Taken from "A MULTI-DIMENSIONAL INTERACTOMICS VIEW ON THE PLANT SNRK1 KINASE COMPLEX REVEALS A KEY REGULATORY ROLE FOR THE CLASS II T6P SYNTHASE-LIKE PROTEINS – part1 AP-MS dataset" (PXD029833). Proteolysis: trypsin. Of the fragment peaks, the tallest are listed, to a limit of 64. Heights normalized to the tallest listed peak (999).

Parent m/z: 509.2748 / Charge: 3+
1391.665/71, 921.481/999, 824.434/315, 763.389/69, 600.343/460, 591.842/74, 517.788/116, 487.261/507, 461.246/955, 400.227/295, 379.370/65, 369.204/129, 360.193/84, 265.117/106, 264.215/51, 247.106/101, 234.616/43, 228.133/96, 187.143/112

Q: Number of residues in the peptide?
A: Residues: 15.

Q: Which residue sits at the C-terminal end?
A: Arginine, written R.

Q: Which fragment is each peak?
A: {"y4": 400.227, "y5 +S": 487.261, "y6 +L": 600.343, "y7²⁺ +H": 369.204, "y8 +S": 824.434, "y9 +P": 921.481, "y9²⁺": 461.246, "y10²⁺ +L": 517.788, "b3 +GGI": 228.133, "int(YT-H2O)": 247.106, "int(YT)": 265.117}

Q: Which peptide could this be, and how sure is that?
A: GGIYTLPSHLSPGAR [near certain]

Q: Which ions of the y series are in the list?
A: y4, y5, y6, y7, y8, y9 and y10.